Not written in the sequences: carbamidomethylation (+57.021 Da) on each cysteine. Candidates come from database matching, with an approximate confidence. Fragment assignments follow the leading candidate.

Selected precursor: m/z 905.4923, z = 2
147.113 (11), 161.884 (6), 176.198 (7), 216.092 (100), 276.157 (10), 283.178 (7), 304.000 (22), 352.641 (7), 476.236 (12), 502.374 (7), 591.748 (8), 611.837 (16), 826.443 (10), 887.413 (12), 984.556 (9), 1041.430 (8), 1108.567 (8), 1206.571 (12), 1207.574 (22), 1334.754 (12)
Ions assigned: 147.113: y(1) +K, 276.157: y(2) +E, 476.236: y(4) +AE, 826.443: b(8), 1108.567: b(11) +PAN, 1334.754: b(13) +LL
Best candidate: RAAGEVIEPANLLAEEK (90%)
Matched intensity: 21%; Bonds covered: 5 of 16; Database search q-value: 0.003; Species: Bos taurus; Precursor neutral mass: 1808.970 Da

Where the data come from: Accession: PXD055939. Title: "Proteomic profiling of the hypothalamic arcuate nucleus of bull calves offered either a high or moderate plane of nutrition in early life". Sample from Bos taurus. Recorded for this sample: material: hypothalamic arcuate nucleus. Proteins were proteolysed with trypsin. How were the spectra acquired? On Q Exactive HF, using HCD.